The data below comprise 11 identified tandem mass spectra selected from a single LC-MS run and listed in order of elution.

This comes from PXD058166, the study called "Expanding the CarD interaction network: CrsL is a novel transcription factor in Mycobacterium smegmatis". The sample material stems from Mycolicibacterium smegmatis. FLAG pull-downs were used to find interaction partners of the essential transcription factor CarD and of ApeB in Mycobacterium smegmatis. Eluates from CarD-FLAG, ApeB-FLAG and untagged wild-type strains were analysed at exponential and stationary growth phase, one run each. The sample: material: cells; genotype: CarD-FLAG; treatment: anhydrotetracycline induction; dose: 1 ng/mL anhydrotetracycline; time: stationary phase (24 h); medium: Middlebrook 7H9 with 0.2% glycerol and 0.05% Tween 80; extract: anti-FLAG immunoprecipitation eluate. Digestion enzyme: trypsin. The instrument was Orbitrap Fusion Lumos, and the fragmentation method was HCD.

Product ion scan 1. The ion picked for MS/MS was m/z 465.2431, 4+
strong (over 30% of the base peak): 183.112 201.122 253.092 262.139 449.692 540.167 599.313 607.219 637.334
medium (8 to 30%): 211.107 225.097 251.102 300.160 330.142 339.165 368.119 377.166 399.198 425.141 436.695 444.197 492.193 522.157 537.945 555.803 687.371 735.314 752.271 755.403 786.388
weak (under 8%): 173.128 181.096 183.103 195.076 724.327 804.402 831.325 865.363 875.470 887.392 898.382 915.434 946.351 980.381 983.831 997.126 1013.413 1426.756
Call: EVQEVYRAQGVSIHDK
Certainty: 0.90
PTMs: none; Elemental formula: C80H128N24O27; Theoretical neutral mass: 1856.9381 Da
Assigned peaks:
262.139 y2
399.198 y3
599.313 y5
300.160 y5++
755.403 y7
555.803 y10++
637.334 y11++
211.107 b2-H2O
339.165 b3-H2O
201.122 a2

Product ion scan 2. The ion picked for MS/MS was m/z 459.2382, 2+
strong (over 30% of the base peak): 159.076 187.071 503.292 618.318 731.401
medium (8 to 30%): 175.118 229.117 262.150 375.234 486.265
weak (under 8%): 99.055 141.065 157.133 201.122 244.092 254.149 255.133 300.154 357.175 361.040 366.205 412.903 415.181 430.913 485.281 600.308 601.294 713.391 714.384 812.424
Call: DALDQISR
Certainty: 0.99
PTMs: none; Elemental formula: C37H64N12O15; Theoretical neutral mass: 916.4614 Da
Assigned peaks:
175.118 y1
262.150 y2
375.234 y3
503.292 y4
618.318 y5
731.401 y6
366.205 y6++
187.071 b2
300.154 b3
415.181 b4
485.281 y4-H2O
486.265 y4-NH3
600.308 y5-H2O
601.294 y5-NH3
713.391 y6-H2O
159.076 a2
201.122 internal IS
229.117 internal LD
244.092 internal DQ
357.175 internal LDQ

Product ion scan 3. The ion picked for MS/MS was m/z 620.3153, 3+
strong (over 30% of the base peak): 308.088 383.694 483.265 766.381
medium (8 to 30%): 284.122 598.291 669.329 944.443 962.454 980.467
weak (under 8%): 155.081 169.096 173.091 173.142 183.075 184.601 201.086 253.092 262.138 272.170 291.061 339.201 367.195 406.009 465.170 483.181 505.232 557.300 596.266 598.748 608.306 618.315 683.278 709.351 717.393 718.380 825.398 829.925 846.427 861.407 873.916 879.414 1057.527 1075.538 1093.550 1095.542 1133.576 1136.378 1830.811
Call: EAALIEHDTLPADPNPR
Certainty: 0.99
PTMs: none; Elemental formula: C80H127N23O28; Theoretical neutral mass: 1857.9221 Da
Assigned peaks:
272.170 y2
483.265 y4
598.291 y5
669.329 y6
766.381 y7
383.694 y7++
1095.542 y10
829.925 y15++
201.086 b2
879.414 b8
980.467 b9
1093.550 b10
183.075 b2-H2O
367.195 b4-H2O
861.407 b8-H2O
962.454 b9-H2O
1075.538 b10-H2O
173.091 a2
169.096 internal PA
253.092 internal HD
284.122 internal PAD
483.181 internal EHDT

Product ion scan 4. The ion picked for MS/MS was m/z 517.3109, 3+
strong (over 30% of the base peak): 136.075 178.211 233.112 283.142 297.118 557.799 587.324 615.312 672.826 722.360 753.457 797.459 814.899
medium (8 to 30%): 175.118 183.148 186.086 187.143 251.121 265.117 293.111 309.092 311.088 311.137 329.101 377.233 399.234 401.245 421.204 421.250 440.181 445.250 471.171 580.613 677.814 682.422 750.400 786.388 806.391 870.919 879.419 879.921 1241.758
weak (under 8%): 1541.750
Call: KINVNLAPLAAAQAR
Certainty: 0.90
PTMs: none; Elemental formula: C68H120N22O19; Theoretical neutral mass: 1548.9100 Da
Assigned peaks:
175.118 y1
445.250 y4
587.324 y6
797.459 y8
399.234 y8++
682.422 b6
753.457 b7
377.233 b7++

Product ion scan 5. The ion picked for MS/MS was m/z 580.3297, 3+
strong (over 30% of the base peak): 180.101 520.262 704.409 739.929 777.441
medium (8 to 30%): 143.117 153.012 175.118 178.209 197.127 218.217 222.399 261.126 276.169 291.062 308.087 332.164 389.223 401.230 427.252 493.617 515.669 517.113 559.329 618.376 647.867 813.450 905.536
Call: LM(ox)ALELFKPFVMKR
Certainty: 0.99
PTMs: oxidation on M2; Elemental formula: C82H135N19O18S2; Theoretical neutral mass: 1737.9674 Da
Assigned peaks:
175.118 y1
777.441 y6
389.223 y6++
905.536 y7
647.867 y10++
704.409 y11++
739.929 y12++
813.450 y13++
261.126 b2
332.164 b3
197.127 b2-CH4SO
276.169 internal FK
427.252 internal ALEL

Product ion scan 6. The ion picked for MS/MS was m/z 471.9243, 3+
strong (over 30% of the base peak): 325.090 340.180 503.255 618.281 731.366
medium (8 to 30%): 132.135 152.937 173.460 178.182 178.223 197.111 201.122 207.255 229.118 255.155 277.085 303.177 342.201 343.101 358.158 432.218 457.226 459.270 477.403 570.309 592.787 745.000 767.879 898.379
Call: VLEDLLIDAEQR
Certainty: 0.99
PTMs: none; Elemental formula: C61H104N16O22; Theoretical neutral mass: 1412.7511 Da
Assigned peaks:
303.177 y2
432.218 y3
503.255 y4
618.281 y5
731.366 y6
342.201 b3
457.226 b4
570.309 b5
592.787 y10-NH3++
201.122 internal DL-CO
229.118 internal DL
358.158 internal LED

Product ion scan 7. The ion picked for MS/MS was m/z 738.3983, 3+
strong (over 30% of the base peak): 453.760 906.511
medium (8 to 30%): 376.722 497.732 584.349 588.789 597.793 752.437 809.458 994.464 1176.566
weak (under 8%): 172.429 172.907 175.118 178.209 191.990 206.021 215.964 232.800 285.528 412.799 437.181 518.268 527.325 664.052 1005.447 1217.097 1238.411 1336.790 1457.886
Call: MPIHVDVSDISIPGPAGPLAAR
Certainty: 0.90
PTMs: none; Elemental formula: C98H161N27O29S; Theoretical neutral mass: 2212.1674 Da
Assigned peaks:
175.118 y1
527.325 y5
584.349 y6
752.437 y8
376.722 y8++
809.458 y9
906.511 y10
453.760 y10++
994.464 b9
497.732 b9++
597.793 b11++
1176.566 b11-H2O
588.789 b11-H2O++

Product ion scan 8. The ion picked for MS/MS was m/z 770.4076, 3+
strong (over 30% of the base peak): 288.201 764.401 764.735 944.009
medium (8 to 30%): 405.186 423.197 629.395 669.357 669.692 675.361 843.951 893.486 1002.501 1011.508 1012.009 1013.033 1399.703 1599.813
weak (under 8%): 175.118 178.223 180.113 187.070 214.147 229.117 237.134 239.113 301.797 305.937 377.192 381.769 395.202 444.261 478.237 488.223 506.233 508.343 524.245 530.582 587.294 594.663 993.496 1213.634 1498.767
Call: EGVHTVGELVARTESDLLDIR
Certainty: 0.90
PTMs: none; Elemental formula: C98H165N29O35; Theoretical neutral mass: 2308.2023 Da
Assigned peaks:
175.118 y1
288.201 y2
629.395 y5
843.951 y15++
893.486 y16++
944.009 y17++
187.070 b2
423.197 b4
524.245 b5
675.361 b13++
1011.508 b19++
506.233 b5-H2O
1002.501 b19-H2O++
395.202 a4
764.401 p-H2O+++
764.735 p-NH3+++
229.117 internal DL
237.134 internal VH
239.113 internal HT
1012.009 b19++ M+1

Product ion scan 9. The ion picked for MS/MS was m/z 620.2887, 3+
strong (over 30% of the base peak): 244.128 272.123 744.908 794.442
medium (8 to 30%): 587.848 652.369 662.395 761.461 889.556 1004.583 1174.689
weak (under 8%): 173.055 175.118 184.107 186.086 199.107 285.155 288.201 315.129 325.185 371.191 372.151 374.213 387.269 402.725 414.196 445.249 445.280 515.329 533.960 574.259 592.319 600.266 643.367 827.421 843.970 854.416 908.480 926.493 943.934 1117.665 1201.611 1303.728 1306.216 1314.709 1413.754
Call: (pyro)-QHPEVSSWADFFAAQR
Certainty: 0.90
PTMs: cyclisation to pyroglutamate on the N-terminus; Elemental formula: C85H115N23O25; Theoretical neutral mass: 1857.8434 Da
Assigned peaks:
175.118 y1
374.213 y3
445.249 y4
592.319 y5
854.416 y7
574.259 b5

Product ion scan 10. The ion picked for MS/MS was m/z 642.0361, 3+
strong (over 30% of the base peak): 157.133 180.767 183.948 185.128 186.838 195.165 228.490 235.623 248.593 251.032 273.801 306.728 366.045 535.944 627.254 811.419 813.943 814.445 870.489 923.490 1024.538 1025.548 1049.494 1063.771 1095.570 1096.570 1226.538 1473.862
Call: ALLTGFLLATLAGDKTYR
Certainty: 0.90
PTMs: none; Elemental formula: C89H146N22O25; Theoretical neutral mass: 1923.0829 Da
Assigned peaks:
923.490 y8
1024.538 y9
1095.570 y10
813.943 y15++
870.489 y16++
185.128 b2
157.133 a2
814.445 y15++ M+1
1025.548 y9 M+1
1096.570 y10 M+1

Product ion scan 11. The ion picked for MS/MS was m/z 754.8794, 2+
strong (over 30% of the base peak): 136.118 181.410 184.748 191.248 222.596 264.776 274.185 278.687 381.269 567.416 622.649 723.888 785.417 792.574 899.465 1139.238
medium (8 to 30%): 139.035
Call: SDIFFNPIWDVR
Certainty: 0.90
PTMs: none; Elemental formula: C72H101N17O19; Theoretical neutral mass: 1507.7460 Da
Assigned peaks:
274.185 y2
785.417 y6
899.465 y7